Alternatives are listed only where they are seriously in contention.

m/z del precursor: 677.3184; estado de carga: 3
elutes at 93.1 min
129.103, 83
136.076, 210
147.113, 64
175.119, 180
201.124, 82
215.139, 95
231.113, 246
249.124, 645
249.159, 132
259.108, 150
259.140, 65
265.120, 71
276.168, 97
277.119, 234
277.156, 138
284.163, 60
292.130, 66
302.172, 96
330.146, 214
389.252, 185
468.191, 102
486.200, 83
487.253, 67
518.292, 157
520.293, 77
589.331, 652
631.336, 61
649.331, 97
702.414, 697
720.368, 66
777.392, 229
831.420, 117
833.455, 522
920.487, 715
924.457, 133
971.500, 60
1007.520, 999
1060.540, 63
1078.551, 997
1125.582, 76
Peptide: ITMQNPEYEFGAEMLTR (0.99)
Formula: C88H136N22O29S2
Precursor mass error: +2.4 ppm
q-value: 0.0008
Measured neutral mass: 2028.933 Da
Assigned peaks:
y1	175.119
y2	276.168
y3	389.252
y4	520.293
y5	649.331
y6	720.368
y7	777.392
y8	924.457
b2	215.139
y2-NH3	259.140
imm Y	136.076
Probably co-isolated: EFASSMIAELTR [z=2] - b2 277.119, y4 518.292, y5 589.331, y6 702.414, y7 833.455, y8 920.487, y9 1007.520, y10 1078.551

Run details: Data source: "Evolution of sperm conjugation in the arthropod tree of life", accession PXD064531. Conditions of this sample: organism: Cuerna striata; material: spermatostyles (pooled from several males); extract: SDS-PAGE gel slice, in-gel tryptic digest; fraction: gel slice 2. Enzymatic digestion was performed using trypsin. These spectra were measured on Orbitrap Fusion Lumos.